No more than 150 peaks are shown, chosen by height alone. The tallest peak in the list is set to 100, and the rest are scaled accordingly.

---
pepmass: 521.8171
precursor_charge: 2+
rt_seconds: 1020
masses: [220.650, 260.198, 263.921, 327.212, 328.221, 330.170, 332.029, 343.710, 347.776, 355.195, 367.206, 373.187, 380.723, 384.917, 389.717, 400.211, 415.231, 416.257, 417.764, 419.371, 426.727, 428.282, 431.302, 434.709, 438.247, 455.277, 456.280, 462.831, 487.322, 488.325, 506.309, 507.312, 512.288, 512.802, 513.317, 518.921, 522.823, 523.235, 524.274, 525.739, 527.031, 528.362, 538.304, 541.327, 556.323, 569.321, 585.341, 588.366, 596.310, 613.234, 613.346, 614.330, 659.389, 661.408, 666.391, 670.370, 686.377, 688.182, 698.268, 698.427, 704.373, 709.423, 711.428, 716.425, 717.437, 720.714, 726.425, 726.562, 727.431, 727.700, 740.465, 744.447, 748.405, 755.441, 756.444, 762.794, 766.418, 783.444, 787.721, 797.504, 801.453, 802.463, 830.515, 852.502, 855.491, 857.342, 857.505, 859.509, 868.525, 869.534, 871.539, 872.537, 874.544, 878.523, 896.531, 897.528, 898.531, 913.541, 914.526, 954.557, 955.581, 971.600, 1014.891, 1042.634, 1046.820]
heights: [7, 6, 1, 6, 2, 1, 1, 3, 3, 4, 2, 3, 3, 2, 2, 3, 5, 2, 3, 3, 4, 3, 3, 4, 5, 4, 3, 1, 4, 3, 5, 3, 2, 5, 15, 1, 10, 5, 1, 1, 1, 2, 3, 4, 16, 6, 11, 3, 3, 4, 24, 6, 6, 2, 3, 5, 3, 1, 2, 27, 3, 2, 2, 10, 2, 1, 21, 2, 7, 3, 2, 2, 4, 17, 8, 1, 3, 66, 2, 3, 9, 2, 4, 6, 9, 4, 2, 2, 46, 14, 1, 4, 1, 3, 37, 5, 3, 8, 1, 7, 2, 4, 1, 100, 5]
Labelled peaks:
| m/z | ion |
|---|---|
| 260.198 | y2 |
| 327.212 | b3 |
| 367.206 | b4-NH3 |
| 438.247 | b5-NH3 |
| 455.277 | b5 |
| 487.322 | y5 |
| 513.317 | precursor-NH3^2 |
| 538.304 | b6-H2O |
| 556.323 | b6 |
| 588.366 | y6 |
| 596.310 | b7-NH3 |
| 613.346 | b7 |
| 698.427 | y8-H2O |
| 716.425 | y8 |
| 726.425 | b8 |
| 727.431 | b8 M+1 |
| 766.418 | b9-NH3 |
| 783.444 | b9 |
| 855.491 | y9-NH3 |
| 872.537 | y9 |
| 878.523 | b10-H2O |
| 896.531 | b10 |
| 897.528 | b10 M+1 |
| 898.531 | b10 M+2 |
| 954.557 | y10-NH3 |
| 971.600 | y10 |
| 1042.634 | precursor |
Peptide: AVRGATGLGLK
How sure: confident
Mods: none
Theoretical neutral mass: 1041.6295 Da
Error: -9.4 ppm
Bond coverage: 9 of 10
Order taken from the database: G4-A5

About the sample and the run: The enzyme used for digestion was trypsin. For these measurements the instrument was timsTOF Pro.